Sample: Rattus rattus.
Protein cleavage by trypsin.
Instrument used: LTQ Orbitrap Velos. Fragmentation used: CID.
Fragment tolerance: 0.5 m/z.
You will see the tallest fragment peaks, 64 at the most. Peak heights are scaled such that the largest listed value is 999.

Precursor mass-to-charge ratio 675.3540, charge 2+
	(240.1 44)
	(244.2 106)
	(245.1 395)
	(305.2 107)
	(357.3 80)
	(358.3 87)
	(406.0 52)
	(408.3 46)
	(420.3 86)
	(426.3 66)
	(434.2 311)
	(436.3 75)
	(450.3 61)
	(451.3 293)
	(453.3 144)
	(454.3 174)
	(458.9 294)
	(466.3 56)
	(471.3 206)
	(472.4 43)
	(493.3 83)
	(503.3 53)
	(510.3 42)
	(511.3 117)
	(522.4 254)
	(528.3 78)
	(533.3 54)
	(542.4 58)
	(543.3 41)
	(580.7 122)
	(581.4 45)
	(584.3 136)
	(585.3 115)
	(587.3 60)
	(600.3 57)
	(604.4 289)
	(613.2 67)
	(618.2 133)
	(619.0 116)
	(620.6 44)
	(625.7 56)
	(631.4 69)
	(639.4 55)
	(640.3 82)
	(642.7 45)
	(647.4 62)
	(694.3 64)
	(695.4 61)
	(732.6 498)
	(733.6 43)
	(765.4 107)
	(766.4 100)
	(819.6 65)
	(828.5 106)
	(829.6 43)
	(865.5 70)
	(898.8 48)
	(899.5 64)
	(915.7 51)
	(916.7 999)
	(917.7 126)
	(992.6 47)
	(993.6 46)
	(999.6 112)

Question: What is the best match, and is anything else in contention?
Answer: (ac)-M(ox)DEPSPLAK(itraq8)
P(correct): 90%

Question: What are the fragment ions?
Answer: 305.2 -> b2, 434.2 -> b3, 451.3 -> y1, 458.9 -> y6²⁺, 522.4 -> y2, 600.3 -> b5-H2O, 618.2 -> b5, 732.6 -> y4, 733.6 -> y4 13C, 819.6 -> y5, 828.5 -> b7, 829.6 -> b7 13C, 916.7 -> y6, 917.7 -> y6 13C